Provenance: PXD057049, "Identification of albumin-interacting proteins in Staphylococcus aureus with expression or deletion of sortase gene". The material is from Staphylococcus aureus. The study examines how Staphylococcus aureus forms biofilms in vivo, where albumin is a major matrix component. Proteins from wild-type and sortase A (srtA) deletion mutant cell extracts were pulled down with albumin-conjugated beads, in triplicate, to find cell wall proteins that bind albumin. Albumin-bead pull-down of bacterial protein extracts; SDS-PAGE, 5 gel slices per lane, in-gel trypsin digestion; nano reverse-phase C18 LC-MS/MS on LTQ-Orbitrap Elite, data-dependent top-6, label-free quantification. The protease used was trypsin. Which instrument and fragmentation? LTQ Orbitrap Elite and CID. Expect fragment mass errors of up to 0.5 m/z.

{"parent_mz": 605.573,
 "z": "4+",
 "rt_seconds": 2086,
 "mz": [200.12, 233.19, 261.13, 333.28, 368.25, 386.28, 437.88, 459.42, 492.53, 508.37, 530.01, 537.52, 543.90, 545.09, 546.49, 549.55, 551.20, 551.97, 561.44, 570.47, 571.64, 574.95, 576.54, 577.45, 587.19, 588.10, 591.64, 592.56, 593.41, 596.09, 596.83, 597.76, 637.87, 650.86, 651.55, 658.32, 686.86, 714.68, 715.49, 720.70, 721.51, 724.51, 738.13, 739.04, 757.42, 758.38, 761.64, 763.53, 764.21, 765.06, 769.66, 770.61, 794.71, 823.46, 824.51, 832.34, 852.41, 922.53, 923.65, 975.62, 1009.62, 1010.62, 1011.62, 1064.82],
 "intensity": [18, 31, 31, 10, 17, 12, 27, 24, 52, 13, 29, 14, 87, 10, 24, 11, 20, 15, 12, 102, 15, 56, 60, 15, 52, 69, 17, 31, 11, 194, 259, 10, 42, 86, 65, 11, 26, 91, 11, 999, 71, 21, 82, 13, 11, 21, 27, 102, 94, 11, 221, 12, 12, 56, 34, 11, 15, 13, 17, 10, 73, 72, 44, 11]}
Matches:
* LFTFHADIC(+71.04)TLPDTEKQIKK 70%
Precursor neutral mass: 2418.263 Da
Matched peaks:
  437.88 y7^2+
  543.90 y9^2+ +PD
  650.86 y11^2+ +TL
  738.13 y12^2+ +C(+71.04)
  637.87 y16^3+
  686.86 y17^3+ +F
  720.70 y18^3+ +T
  769.66 y19^3+ +F
  261.13 b2 +LF
  763.53 y19-H2O^3+
  233.19 a2